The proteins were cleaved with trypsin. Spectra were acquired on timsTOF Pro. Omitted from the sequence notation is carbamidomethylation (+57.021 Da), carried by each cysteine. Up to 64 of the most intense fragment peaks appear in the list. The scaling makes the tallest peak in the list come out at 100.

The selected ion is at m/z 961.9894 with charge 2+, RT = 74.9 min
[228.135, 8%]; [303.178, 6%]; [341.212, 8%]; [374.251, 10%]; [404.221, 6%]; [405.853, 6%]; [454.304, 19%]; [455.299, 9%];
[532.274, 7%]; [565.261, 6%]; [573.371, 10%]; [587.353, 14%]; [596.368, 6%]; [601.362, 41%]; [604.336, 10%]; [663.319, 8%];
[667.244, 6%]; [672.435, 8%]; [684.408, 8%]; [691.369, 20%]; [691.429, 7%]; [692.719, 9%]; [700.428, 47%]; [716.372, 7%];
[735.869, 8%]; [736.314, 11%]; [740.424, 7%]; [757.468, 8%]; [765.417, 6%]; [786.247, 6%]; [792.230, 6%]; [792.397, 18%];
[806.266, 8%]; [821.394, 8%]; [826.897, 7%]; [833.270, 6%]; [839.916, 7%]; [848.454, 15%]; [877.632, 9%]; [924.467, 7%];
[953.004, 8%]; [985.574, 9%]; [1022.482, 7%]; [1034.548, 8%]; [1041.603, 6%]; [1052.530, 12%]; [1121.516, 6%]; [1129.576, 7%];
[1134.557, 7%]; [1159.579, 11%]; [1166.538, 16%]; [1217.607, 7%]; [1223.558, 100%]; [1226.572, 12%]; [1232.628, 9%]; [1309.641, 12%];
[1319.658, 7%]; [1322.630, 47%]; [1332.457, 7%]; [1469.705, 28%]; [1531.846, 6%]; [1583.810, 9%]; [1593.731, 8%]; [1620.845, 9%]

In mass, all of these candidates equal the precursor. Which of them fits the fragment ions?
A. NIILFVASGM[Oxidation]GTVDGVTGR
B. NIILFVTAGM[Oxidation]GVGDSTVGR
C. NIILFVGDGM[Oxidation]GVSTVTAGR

Result: C, NIILFVGDGM[Oxidation]GVSTVTAGR.

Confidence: very high, 99%
Peak annotations: b2 = 228.135, y3 = 303.178, b3 = 341.212, y4 = 404.221, b4 = 454.304, a5 = 573.371, b5 = 601.362, y6 = 604.336, y7 = 691.369, b6 = 700.428, b7-NH3 = 740.424, b7 = 757.468, y17-NH3++ = 839.916, y17++ = 848.454, p-H2O++ = 953.004, y12 = 1166.538, y13 = 1223.558, b12 = 1232.628, b13 = 1319.658, y14 = 1322.630, y15 = 1469.705, b16 = 1620.845